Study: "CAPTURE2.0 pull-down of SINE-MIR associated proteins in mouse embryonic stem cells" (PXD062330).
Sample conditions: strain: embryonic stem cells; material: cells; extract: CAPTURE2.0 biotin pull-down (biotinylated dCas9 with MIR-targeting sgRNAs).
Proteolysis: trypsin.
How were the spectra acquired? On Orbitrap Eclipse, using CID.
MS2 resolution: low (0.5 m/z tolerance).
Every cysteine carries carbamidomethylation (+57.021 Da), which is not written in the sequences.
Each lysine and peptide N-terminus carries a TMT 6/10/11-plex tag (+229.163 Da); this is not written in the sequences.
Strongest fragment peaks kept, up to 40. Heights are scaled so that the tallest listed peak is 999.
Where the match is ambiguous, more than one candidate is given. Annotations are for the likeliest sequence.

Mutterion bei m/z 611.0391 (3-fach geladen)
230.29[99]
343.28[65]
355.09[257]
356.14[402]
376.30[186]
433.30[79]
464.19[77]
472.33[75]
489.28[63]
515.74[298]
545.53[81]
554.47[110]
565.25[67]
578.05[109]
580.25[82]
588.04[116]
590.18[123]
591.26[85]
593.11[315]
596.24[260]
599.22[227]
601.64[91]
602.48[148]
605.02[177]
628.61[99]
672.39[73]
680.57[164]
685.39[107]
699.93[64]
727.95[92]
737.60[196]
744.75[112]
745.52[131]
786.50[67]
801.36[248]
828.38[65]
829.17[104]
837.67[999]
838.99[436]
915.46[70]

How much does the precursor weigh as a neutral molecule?
1830.095 Da, obtained as 3 × (m/z − 1.00728).

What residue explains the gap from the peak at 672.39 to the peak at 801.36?
The separation is 128.97, consistent with glutamate (E) at residue mass 129.04.

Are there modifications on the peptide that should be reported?
No, nothing to report.

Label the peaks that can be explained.
m/z 376.30: y1 +K
m/z 515.74: y7^2
m/z 580.25: y8^2 +E
m/z 680.57: y10^2 +SI
m/z 744.75: y11^2 +E
m/z 343.28: b1 +L
m/z 472.33: b2 +E
m/z 672.39: b4 +SI
m/z 801.36: b5 +E
m/z 915.46: b6 +N
m/z 565.25: b8^2 +LT
m/z 685.39: y4-NH3
m/z 786.50: y5-NH3
m/z 605.02: precursor-H2O^3

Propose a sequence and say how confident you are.
1. LESIENLTGLRK 0.99

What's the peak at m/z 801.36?
For m/z 801.36, the assignment is b5: the first 5 residues (LESIE), charge 1+.

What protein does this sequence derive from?
Proliferation marker protein Ki-67 (Mki67, E9PVX6), residues 1421 to 1432.

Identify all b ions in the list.
b1, b2, b4, b5, b6 and b8.

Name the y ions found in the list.
y1, y7, y8, y10 and y11.